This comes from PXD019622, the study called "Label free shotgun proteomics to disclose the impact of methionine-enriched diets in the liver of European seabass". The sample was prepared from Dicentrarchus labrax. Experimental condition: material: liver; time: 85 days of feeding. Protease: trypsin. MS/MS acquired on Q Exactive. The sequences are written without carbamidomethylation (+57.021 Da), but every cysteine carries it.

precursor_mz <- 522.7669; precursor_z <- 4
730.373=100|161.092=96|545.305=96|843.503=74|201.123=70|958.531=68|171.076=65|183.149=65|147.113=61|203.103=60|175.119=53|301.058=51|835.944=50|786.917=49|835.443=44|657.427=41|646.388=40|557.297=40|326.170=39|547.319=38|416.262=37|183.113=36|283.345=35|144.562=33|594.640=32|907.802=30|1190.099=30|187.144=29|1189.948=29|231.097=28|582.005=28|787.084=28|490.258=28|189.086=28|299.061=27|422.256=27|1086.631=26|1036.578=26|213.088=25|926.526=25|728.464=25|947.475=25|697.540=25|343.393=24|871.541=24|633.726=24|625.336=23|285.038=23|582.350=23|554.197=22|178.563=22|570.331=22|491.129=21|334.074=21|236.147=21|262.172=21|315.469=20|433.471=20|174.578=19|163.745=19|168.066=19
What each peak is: [(175.119, "y1 +R"), (416.262, "y3 +QL"), (545.305, "y4 +E"), (843.503, "y7 +GLK"), (422.256, "y7 2+"), (958.531, "y8 +D"), (1086.631, "y9 +K"), (730.373, "y12 2+ +DEE"), (786.917, "y13 2+ +L"), (835.443, "y14 2+ +P"), (557.297, "y14 3+"), (189.086, "b2 +TS"), (171.076, "b2-H2O"), (161.092, "a2"), (326.170, "internal-PLD"), (835.944, "y14 2+ iso1")]
Interpretation: TSTEPLDEEKDGLKEQLR (confident)
Formula: C87H146N24O35
Theoretical neutral mass: 2087.0382 Da
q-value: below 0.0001
Protein: Rab-GAP TBC domain-containing protein (rabgap1l, A0A8C4HNZ1)
Location: 930-947
Organism: Dicentrarchus labrax
Neutral mass: 2087.038 Da
Order taken from the database: T1-S2, T3-E4, D7-E9, G12-K14, Q16-L17